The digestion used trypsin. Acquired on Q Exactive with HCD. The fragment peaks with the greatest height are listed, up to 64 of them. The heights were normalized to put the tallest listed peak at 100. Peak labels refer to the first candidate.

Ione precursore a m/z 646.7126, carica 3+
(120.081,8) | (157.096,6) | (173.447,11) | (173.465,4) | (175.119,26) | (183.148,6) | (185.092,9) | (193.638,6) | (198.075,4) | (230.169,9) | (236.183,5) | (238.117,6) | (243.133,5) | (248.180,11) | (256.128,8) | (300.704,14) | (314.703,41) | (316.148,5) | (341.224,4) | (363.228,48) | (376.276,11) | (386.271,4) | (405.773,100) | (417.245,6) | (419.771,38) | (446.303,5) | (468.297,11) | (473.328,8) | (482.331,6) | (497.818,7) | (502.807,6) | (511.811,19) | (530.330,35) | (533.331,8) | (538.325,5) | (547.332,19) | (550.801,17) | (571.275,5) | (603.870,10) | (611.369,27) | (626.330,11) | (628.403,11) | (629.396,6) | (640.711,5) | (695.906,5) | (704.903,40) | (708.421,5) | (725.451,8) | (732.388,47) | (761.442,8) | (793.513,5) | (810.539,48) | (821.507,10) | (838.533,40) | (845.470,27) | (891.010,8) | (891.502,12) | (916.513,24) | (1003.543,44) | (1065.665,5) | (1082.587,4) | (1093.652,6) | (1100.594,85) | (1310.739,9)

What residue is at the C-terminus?
R, arginine.

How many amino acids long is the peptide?
The peptide is 15 residues long.

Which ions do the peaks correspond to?
175.119 [y1]; 417.245 [y3]; 530.330 [y4]; 732.388 [y6]; 845.470 [y7]; 916.513 [y8]; 1003.543 [y9]; 1100.594 [y10]; 550.801 [y10²⁺]; 1310.739 [y12]; 386.271 [b1]; 193.638 [b1²⁺]; 628.403 [b3]; 314.703 [b3²⁺]; 725.451 [b4]; 363.228 [b4²⁺]; 838.533 [b5]; 419.771 [b5²⁺]; 468.297 [b6²⁺]; 511.811 [b7²⁺]; 1093.652 [b8]; 547.332 [b8²⁺]; 603.870 [b9²⁺]; 704.903 [b11²⁺]; 761.442 [b12²⁺]; 1082.587 [y10-H2O]; 482.331 [b2-NH3]; 611.369 [b3-NH3]; 708.421 [b4-NH3]; 821.507 [b5-NH3]; 502.807 [b7-H2O²⁺]; 538.325 [b8-H2O²⁺]; 810.539 [a5]; 1065.665 [a8]; 640.711 [prec-H2O³⁺]; 157.096 [internal-PS-CO]; 185.092 [internal-PS]; 238.117 [internal-PSA-H2O]; 243.133 [internal-IE]; 256.128 [internal-PSA]; 316.148 [internal-LSD]; 571.275 [internal-PSALSD]; 230.169 [whole tag]

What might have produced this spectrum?
[TMT6plex]-RIEPIPSALSDIIER, 99%

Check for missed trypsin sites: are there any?
1 skipped, after R1.